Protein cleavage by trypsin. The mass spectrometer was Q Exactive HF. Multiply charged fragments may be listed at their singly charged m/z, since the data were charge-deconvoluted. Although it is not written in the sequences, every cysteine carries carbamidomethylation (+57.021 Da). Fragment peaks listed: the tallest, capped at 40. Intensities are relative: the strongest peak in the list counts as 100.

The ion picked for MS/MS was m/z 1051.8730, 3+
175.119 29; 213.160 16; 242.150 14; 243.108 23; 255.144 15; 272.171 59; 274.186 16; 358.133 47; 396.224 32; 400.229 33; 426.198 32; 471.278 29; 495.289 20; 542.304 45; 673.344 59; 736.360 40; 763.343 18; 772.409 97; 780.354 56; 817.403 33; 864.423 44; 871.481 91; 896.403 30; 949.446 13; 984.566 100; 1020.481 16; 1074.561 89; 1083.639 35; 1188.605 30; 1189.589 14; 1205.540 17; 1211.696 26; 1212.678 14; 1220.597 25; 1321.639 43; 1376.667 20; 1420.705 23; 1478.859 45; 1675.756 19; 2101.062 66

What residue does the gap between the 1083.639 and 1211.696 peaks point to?
Observed difference: 128.057. Matching residue: glutamine (Q). Residue mass: 128.059.

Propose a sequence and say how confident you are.
NQDLPAEQPGSFLYDPGLQVLVVMAAQPR - 99%

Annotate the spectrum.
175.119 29 [y1+]; 213.160 16 [VL internal]; 242.150 14 [LQ internal]; 243.108 23 [b2+]; 255.144 15 [y2-NH3+]; 272.171 59 [y2+]; 274.186 16 [n/a]; 358.133 47 [b3+]; 396.224 32 [PGLQ internal]; 400.229 33 [y3+]; 426.198 32 [PAEQ internal]; 471.278 29 [n/a]; 495.289 20 [PGLQV internal]; 542.304 45 [y5+]; 673.344 59 [y6+]; 736.360 40 [n/a]; 763.343 18 [n/a]; 772.409 97 [y7+]; 780.354 56 [n/a]; 817.403 33 [n/a]; 864.423 44 [n/a]; 871.481 91 [y8+]; 896.403 30 [b8+]; 949.446 13 [n/a]; 984.566 100 [y9+]; 1020.481 16 [n/a]; 1074.561 89 [n/a]; 1083.639 35 [y10+]; 1188.605 30 [n/a]; 1189.589 14 [n/a]; 1205.540 17 [n/a]; 1211.696 26 [y11+]; 1212.678 14 [n/a]; 1220.597 25 [n/a]; 1321.639 43 [n/a]; 1376.667 20 [n/a]; 1420.705 23 [n/a]; 1478.859 45 [y14+]; 1675.756 19 [b15+]; 2101.062 66 [n/a]